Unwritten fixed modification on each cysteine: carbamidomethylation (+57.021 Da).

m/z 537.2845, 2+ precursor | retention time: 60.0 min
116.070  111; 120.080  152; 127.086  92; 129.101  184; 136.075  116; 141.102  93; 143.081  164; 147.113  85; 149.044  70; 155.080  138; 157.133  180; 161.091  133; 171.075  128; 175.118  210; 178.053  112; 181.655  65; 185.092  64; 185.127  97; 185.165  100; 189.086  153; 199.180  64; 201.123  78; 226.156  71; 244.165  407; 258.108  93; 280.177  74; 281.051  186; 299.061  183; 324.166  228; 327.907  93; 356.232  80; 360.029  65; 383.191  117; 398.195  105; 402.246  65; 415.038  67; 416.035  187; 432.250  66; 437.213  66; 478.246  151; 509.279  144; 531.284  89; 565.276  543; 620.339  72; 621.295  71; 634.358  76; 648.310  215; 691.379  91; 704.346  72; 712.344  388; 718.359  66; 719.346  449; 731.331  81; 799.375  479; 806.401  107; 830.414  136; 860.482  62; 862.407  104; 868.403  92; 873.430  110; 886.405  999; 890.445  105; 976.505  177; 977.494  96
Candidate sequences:
- PGLDAGGYVPK, very strong, 99%
Chemical formula: C49H76N12O15 | Error: -0.8 ppm | Matched intensity: 18% | Bonds covered: 8 of 10 | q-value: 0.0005 | From protein: Protein NrdI (nrdI, P9WIZ3) | Observed mass: 1072.554 Da | Peptide ends: one end was not made by the enzyme | Residues whose order the peaks leave open: G6-Y8
Fragment annotation: 127.086 a2; 129.101 y1-18; 136.075 Imm-Y; 147.113 y1; 155.080 b2; 226.156 y2-18; 244.165 y2; 383.191 b4; 620.339 y6; 691.379 y7; 731.331 b8; 806.401 y8; 976.505 y10

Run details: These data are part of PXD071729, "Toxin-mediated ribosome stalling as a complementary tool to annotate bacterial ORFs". Species sampled: Mycobacterium tuberculosis H37Rv. Proteolysis was carried out with trypsin. Mass spectrometer used: Orbitrap Eclipse.